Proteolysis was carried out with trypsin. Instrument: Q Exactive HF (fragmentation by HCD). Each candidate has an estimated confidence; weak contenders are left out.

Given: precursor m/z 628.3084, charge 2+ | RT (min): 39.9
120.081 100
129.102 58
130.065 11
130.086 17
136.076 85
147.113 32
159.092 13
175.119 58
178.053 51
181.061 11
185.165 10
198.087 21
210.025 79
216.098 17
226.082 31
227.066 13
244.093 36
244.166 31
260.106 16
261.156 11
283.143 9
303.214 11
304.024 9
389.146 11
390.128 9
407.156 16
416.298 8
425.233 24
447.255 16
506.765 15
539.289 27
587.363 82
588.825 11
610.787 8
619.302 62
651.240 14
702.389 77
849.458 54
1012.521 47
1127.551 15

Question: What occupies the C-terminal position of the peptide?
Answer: That is arginine (R).

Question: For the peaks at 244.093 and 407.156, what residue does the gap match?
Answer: Delta = 163.063; match: tyrosine (Y) (residue mass 163.063).

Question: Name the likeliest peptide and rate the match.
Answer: QDYFDGNLKR (high)

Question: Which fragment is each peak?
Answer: 120.081 is F immonium | 136.076 is Y immonium | 175.119 is y1+ | 216.098 is a2+ | 226.082 is b2-H2O+ | 227.066 is b2-NH3+ | 244.093 is b2+ | 303.214 is y2+ | 389.146 is b3-H2O+ | 390.128 is b3-NH3+ | 407.156 is b3+ | 416.298 is y3+ | 425.233 is y7++ | 506.765 is y8++ | 587.363 is y5+ | 619.302 is parent-H2O++ | 651.240 is b5-H2O+ | 702.389 is y6+ | 849.458 is y7+ | 1012.521 is y8+ | 1127.551 is y9+

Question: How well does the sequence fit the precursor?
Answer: The error is +2.3 ppm relative to the theoretical m/z of 628.3069.